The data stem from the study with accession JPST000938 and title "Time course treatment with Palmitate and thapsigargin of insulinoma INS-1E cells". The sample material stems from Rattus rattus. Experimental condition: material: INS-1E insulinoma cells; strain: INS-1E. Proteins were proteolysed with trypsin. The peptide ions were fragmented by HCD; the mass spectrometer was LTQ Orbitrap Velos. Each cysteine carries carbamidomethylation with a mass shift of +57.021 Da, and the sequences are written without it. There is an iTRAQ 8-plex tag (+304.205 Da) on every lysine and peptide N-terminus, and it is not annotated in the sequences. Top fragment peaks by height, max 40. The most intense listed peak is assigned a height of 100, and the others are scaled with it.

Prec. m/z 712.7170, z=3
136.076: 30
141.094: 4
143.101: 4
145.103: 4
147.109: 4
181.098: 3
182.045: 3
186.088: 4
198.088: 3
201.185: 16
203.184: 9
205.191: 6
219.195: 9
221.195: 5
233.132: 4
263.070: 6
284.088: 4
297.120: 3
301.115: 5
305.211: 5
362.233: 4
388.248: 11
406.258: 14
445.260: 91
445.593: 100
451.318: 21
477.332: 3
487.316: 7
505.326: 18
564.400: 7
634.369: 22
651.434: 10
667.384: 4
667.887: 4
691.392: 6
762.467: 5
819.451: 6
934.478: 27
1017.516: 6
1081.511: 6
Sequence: TVEGQDM(ox)LYQSLK
Assignment confidence: confident, 99%
Next best: none close
Modifications: oxidation on M7 | Chemical formula: C79[13C]14H154N22[15N]2O30S | Calculated monoisotopic mass: 2135.1394 Da | Precursor mass error: -4.8 ppm | Matched intensity: 39% | Backbone bonds with an ion: 10 of 12
Fragment annotation:
m/z 136.08: imm(Y)
m/z 301.12: internal GQD
m/z 305.21: intact tag
m/z 406.26: b1
m/z 451.32: y1
m/z 477.33: a2
m/z 487.32: b2-H2O
m/z 505.33: b2
m/z 564.40: y2
m/z 634.37: b3
m/z 651.43: y3
m/z 691.39: b4
m/z 762.47: y4-NH3
m/z 819.45: b5
m/z 934.48: b6
m/z 1017.52: b7-CH4SO
m/z 1081.51: b7